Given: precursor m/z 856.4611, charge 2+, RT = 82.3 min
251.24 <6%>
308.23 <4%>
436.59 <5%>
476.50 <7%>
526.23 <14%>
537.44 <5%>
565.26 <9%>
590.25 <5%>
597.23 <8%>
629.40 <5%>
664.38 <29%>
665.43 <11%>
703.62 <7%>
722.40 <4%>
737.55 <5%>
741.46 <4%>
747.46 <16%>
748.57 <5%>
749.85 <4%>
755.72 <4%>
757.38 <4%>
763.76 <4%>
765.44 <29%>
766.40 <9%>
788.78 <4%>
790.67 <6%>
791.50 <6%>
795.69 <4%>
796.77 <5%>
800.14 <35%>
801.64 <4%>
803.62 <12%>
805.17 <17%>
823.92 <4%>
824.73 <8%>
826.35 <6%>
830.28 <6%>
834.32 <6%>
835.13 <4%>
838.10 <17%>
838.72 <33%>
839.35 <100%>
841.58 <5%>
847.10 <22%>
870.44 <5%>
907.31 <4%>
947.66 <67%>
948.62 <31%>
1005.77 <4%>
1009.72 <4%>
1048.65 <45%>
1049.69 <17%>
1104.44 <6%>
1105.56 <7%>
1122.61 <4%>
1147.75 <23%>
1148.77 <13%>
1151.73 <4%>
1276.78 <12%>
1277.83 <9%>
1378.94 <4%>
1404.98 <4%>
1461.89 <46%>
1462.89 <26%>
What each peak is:
- 476.50: y4
- 590.25: y5
- 703.62: y6
- 947.66: y8
- 1048.65: y9
- 1147.75: y10
- 1276.78: y11
- 1461.89: y13
- 800.14: y14^2
- 251.24: b2
- 308.23: b3
- 565.26: b5
- 664.38: b6
- 765.44: b7
- 1009.72: b9
- 1122.61: b10
- 747.46: b7-H2O
- 1105.56: b10-NH3
- 537.44: a5
- 737.55: a7
- 665.43: b6 13C
- 766.40: b7 13C
- 948.62: y8 13C
- 1049.69: y9 13C
- 1148.77: y10 13C
- 1277.83: y11 13C
- 1462.89: y13 13C
Plausible peptides:
1. LHGQEVTPFLNSLTR [0.99]
Intensity explained: 57% | Backbone bonds with an ion: 10 of 14 | Protein match: Lipoteichoic acid synthase (HNR31_003117, A0A7V9Z954) | Location: 274-288 | Species: Thermaerobacillus caldiproteolyticus | Measured neutral mass: 1710.908 Da

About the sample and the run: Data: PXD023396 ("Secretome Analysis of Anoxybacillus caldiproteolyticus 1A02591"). Source organism: Thermaerobacillus caldiproteolyticus. Experimental condition: strain: 1A02591; material: culture supernatant (secretome); medium: casein medium (0.3% casein, 0.2% yeast extract, artificial seawater, pH 7.5); time: 12 h growth at 55°C; extract: TCA/acetone precipitated proteins, trypsin digest; genome: JAEILW000000000. Protease used: trypsin. Spectra from LTQ Orbitrap Elite, fragmentation method CID. The fragment scans are low resolution (about ±0.5 m/z).